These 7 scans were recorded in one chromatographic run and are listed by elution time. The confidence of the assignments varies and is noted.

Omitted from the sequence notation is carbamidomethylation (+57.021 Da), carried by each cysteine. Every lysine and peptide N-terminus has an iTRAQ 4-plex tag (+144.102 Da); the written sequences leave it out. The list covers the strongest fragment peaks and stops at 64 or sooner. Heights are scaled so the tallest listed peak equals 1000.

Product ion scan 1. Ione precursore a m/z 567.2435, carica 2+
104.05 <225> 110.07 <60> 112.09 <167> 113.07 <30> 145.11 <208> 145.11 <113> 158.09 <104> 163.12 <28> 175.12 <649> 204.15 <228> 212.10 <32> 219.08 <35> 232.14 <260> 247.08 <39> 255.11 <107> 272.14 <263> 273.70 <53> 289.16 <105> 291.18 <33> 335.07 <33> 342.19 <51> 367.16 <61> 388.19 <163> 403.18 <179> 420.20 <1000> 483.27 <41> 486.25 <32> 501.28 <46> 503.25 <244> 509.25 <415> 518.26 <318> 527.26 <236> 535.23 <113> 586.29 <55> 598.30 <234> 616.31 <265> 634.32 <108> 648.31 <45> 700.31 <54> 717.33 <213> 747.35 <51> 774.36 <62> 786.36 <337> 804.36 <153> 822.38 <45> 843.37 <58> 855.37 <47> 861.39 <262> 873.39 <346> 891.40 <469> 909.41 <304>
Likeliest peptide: SSS[Phospho]LDMNR (95%)
Mods: phosphorylation on S3
Formula: C38[13C]3H73N13[15N]O19PS
Protein match: RalBP1-associated Eps domain-containing protein 1 (Reps1, O54916)
Observed mass: 1132.472 Da
Labelled peaks: y3+ = 420.20; y1+ = 175.12; parent-H3PO4++ = 518.26; b5-H3PO4+ = 616.31; y2-NH3+ = 272.14; b7-H3PO4+ = 861.39; b1+ = 232.14; a1+ = 204.15; M immonium = 104.05; y6-H3PO4+ = 717.33; whole tag = 145.11; y3-NH3+ = 403.18; R-NH3 immonium = 112.09; b3-H3PO4+ = 388.19; y7-H3PO4+ = 804.36; y4+ = 535.23; y2+ = 289.16; y1-NH3+ = 158.09; b6-H3PO4+ = 747.35; b4-H3PO4+ = 501.28; y5+ = 648.31; internal-DM = 247.08; internal-DM-CO = 219.08; a2+ = 291.18

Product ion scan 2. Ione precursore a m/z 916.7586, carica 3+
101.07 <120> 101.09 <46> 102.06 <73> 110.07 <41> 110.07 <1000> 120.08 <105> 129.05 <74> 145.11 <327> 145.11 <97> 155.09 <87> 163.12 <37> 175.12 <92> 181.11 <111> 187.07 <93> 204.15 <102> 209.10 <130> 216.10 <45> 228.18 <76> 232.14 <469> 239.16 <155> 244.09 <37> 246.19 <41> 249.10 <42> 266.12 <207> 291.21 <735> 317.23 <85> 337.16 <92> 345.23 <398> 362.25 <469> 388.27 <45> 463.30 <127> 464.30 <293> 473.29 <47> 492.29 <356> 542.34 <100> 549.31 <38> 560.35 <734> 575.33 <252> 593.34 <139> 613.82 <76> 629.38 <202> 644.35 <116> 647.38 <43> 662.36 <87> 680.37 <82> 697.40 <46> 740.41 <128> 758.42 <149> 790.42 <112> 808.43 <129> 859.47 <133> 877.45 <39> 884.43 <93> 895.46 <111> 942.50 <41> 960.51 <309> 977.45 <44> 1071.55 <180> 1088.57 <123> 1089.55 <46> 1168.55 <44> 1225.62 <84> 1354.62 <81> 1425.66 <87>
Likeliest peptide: SLFTSQSSGEGEAHQTTES[Phospho]PTAK (90%); SLFTSQSSGEGEAHQTT[Phospho]ESPTAK (10%)
These differ only in where the modification sits.
Mods: phosphorylation on S19
Formula: C106[13C]6H179N30[15N]2O46P
Protein match: Inactive tyrosine-protein kinase PEAK1 (Peak1, Q69Z38)
Observed mass: 2747.254 Da
Labelled peaks (top candidate): H immonium = 110.07; y1+ = 291.21; y4+ = 560.35; b1+ = 232.14; y2+ = 362.25; b2+ = 345.23; b3+ = 492.29; whole tag = 145.11; y8-H3PO4+ = 960.51; a3+ = 464.30; b4-H2O+ = 575.33; internal-HQ = 266.12; y5-H3PO4+ = 629.38; y6-H3PO4+ = 758.42; b4+ = 593.34; y7-H3PO4+ = 859.47; internal-AH = 209.10; b6+ = 808.43; y3+ = 463.30; y9-H3PO4+ = 1088.57; Q immonium = 101.07; b6-H2O+ = 790.42; b7+ = 895.46; internal-AH-CO = 181.11; F immonium = 120.08; a1+ = 204.15; y4-H2O+ = 542.34; internal-GE = 187.07; internal-AHQ = 337.16; b5-H2O+ = 662.36; b13+ = 1425.66; a2+ = 317.23; y10-H3PO4+ = 1225.62; b5+ = 680.37; b12+ = 1354.62; E immonium = 102.06; internal-SQ = 216.10; b10+ = 1168.55; b7-H2O+ = 877.45; internal-GEG = 244.09

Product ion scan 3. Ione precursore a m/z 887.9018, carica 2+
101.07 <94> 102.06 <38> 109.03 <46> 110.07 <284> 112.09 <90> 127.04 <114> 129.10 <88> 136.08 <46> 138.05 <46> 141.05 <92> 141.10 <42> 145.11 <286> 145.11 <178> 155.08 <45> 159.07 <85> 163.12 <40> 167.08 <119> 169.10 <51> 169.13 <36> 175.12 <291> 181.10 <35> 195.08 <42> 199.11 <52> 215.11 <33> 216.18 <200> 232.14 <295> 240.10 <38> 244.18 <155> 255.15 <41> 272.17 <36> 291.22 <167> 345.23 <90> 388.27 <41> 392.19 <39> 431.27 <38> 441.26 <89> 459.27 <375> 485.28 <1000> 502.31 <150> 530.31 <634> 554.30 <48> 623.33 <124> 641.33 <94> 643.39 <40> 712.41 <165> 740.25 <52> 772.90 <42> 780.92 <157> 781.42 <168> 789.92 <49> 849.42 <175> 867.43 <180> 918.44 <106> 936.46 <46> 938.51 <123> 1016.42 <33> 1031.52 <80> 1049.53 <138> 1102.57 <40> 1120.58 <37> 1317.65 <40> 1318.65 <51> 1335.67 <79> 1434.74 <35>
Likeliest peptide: VTNAIS[Phospho]PESS[Phospho]PGVGR (98%)
Mods: phosphorylation on S6 and phosphorylation on S10
Formula: C65[13C]3H117N20[15N]O30P2
Protein match: Pericentriolar material 1 protein (Pcm1, Q9R0L6)
Observed mass: 1773.789 Da
Labelled peaks: y5+ = 485.28; b4+ = 530.31; b3+ = 459.27; y2+ = 232.14; y1+ = 175.12; whole tag = 145.11; a1+ = 216.18; y9-H3PO4+ = 867.43; b6-H3PO4+ = 712.41; b1+ = 244.18; a4+ = 502.31; b8-H3PO4+ = 938.51; y7-H3PO4+ = 641.33; b2+ = 345.23; R-NH3 immonium = 112.09; b3-H2O+ = 441.26; y6-H3PO4+ = 554.30; internal-PG = 155.08; b5+ = 643.39; a3+ = 431.27; E immonium = 102.06; y2-NH3+ = 215.11

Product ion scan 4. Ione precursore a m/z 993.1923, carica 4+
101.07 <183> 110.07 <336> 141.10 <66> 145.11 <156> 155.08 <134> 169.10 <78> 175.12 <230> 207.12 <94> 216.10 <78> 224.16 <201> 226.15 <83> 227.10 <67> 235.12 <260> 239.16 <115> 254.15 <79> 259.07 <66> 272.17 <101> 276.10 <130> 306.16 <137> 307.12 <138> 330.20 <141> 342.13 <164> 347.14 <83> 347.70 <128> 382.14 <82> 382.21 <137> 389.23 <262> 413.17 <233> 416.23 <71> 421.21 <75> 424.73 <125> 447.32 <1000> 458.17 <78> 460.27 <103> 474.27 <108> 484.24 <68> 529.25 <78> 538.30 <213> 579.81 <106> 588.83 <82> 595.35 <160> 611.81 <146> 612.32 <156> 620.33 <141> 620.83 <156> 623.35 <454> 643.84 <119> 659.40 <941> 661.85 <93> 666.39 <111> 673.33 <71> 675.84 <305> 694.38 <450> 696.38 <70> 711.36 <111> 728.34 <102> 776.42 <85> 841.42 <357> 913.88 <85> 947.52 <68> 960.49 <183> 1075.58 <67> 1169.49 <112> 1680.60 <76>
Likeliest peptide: MLPHAPGVQM[Oxidation]QAIPEDAVHEDS[Phospho]GDEDGEDPDKR (90%)
Mods: oxidation on M10 and phosphorylation on S22
Formula: C156[13C]6H254N45[15N]2O63PS2
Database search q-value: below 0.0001
Protein match: Histone deacetylase 2 (Hdac2, P70288)
Observed mass: 3968.740 Da
Labelled peaks: y2+ = 447.32; y4+ = 659.40; b4+ = 623.35; b5+ = 694.38; H immonium = 110.07; b11++ = 675.84; b2+ = 389.23; internal-PH = 235.12; internal-PEDA = 413.17; y1+ = 175.12; b9++ = 538.30; y2++ = 224.16; Q immonium = 101.07; y7+ = 960.49; internal-PED = 342.13; a4+ = 595.35; whole tag = 145.11; b10++ isotope = 612.32; b10++ = 611.81; y4++ = 330.20; internal-PGVQ = 382.21; internal-PHA = 306.16; internal-PG = 155.08; internal-QM[Oxidation] = 276.10; b5++ = 347.70; b7++ = 424.73; y20-H3PO4++ = 1169.49; b12++ = 711.36; a5+ = 666.39; b8++ = 474.27; internal-PH-CO = 207.12; y15-H3PO4++ = 913.88; internal-M[Oxidation]QA = 347.14; internal-HED = 382.14; internal-PGV = 254.15; internal-AP = 169.10; internal-PGVQM[Oxidation] = 529.25; b8+ = 947.52; b9+ = 1075.58; internal-PE = 227.10; internal-AP-CO = 141.10

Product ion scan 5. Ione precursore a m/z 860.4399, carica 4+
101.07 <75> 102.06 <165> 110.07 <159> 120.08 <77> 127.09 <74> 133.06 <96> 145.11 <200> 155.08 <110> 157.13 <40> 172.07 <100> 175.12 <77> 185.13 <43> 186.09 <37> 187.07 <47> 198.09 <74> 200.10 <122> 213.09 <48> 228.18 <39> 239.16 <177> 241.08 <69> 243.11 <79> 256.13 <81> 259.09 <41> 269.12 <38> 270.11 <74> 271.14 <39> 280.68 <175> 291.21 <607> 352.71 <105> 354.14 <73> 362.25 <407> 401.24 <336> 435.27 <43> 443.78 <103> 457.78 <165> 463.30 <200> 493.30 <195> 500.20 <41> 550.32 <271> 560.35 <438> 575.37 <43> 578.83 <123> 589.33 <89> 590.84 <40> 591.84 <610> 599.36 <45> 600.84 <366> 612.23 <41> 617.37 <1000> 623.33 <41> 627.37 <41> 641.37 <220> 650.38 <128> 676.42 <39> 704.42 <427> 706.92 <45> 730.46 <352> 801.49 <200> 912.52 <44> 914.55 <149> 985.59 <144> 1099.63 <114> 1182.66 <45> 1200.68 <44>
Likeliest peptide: KSAEPLANTVLAS[Phospho]ETEEEGNAQALGPTAK (60%); KSAEPLANTVLASET[Phospho]EEEGNAQALGPTAK (35%)
These differ only in where the modification sits.
Protein match: Treacle protein (Tcof1, O08784)
Observed mass: 3437.730 Da
Labelled peaks (top candidate): y5+ = 617.37; b9-H2O++ = 591.84; y1+ = 291.21; y4+ = 560.35; b4+ = 704.42; y2+ = 362.25; b9++ = 600.84; y6+ = 730.46; b5++ = 401.24; b8++ = 550.32; b10-H2O++ = 641.37; y3+ = 463.30; whole tag = 145.11; y7+ = 801.49; b7++ = 493.30; y4++ = 280.68; E immonium = 102.06; b6++ = 457.78; b6+ = 914.55; b7+ = 985.59; b10++ = 650.38; internal-AQ = 200.10; b8+ = 1099.63; internal-GP = 155.08; b4++ = 352.71; internal-GN = 172.07; internal-GPT = 256.13; internal-GNA = 243.11; Q immonium = 101.07; internal-GP-CO = 127.09; internal-EE-H2O = 241.08; internal-EG = 187.07; b11++ = 706.92; b9-H2O+ = 1182.66; y5-H2O+ = 599.36; b9+ = 1200.68; y8-NH3+ = 912.52; internal-LA = 185.13; b3+ = 575.37; internal-EE = 259.09; internal-LA-CO = 157.13; a4+ = 676.42; internal-AQA = 271.14; internal-AN = 186.09

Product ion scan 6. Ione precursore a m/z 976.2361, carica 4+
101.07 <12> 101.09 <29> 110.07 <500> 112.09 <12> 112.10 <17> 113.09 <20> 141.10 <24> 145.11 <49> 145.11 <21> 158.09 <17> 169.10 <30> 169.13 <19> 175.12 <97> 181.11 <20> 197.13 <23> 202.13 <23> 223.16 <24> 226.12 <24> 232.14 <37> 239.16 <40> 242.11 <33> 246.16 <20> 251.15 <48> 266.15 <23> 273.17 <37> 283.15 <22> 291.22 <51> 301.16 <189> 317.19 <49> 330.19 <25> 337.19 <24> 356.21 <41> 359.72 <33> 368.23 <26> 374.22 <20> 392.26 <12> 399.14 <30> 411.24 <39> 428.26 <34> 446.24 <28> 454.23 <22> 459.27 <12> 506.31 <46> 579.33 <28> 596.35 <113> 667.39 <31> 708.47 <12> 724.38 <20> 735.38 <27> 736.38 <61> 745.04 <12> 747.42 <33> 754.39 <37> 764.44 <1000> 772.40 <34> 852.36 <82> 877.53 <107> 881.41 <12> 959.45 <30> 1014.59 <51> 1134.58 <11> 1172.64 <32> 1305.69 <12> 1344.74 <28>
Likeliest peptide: SS[Phospho]PQLDPLRKS[Phospho]PTM[Oxidation]EQAVQTASAHLPAPAPVGR (60%); S[Phospho]SPQLDPLRKS[Phospho]PTM[Oxidation]EQAVQTASAHLPAPAPVGR (15%); SS[Phospho]PQLDPLRKSPT[Phospho]M[Oxidation]EQAVQTASAHLPAPAPVGR (10%); something unlisted (15%)
These differ only in where the modification sits.
Protein match: Protein LSM14 homolog A (Lsm14a, Q8K2F8)
Observed mass: 3900.915 Da
Labelled peaks (top candidate): y8+ = 764.44; H immonium = 110.07; b2-H3PO4+ = 301.16; y6+ = 596.35; y9+ = 877.53; y1+ = 175.12; b6+ = 852.36; y10+ = 1014.59; whole tag = 145.11; internal-HL = 251.15; y4-NH3+ = 411.24; b1+ = 232.14; b6-H3PO4+ = 754.39; y4+ = 428.26; y8-NH3+ = 747.42; y12+ = 1172.64; y7+ = 667.39; b2+ = 399.14; internal-PA = 169.10; y6-NH3+ = 579.33; y14+ = 1344.74; internal-HL-CO = 223.16; internal-PQ = 226.12; internal-PA-CO = 141.10; internal-PAPA = 337.19; internal-PAP = 266.15; internal-PV = 197.13; internal-PQLD = 454.23; internal-PV-CO = 169.13; y1-NH3+ = 158.09; R-NH3 immonium = 112.09; Q immonium = 101.07

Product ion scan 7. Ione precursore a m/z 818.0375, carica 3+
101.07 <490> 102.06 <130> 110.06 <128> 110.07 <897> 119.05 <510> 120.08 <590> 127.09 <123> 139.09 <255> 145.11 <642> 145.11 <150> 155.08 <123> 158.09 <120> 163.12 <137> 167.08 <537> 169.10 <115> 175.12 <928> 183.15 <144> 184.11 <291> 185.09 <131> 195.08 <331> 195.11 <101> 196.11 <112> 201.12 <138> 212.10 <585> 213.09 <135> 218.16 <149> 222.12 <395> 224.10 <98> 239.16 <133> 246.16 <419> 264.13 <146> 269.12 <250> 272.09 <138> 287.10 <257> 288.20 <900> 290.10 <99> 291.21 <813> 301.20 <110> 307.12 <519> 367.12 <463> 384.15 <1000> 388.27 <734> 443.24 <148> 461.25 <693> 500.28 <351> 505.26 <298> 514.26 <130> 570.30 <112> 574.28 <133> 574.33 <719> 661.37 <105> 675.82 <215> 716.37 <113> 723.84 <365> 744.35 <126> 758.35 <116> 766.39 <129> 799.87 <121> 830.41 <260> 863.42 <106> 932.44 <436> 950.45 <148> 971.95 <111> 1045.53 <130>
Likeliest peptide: SASAISSDSISTSADNFS[Phospho]PDLR (90%)
Mods: phosphorylation on S18
Formula: C95[13C]3H159N27[15N]O43P
Protein match: Phosphatidylinositol-3,5-bisphosphate 3-phosphatase MTMR2 (Mtmr2, Q9Z2D1)
Observed mass: 2451.091 Da
Labelled peaks: y1+ = 175.12; y2+ = 288.20; b5+ = 574.33; b4+ = 461.25; whole tag = 145.11; F immonium = 120.08; b9-H2O+ = 932.44; y4+ = 500.28; y7-H3PO4+ = 830.41; b4-H2O+ = 443.24; b9+ = 950.45; internal-SSD-H2O = 272.09; b10-H2O+ = 1045.53; y1-NH3+ = 158.09; b8+ = 863.42; b6+ = 661.37; internal-SSD = 290.10

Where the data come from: Sample origin: Mus musculus. Sample details: material: primary astrocytes; extract: singly phosphorylated peptides; fraction: 2. The protease used was trypsin. Analysis was carried out on Q Exactive.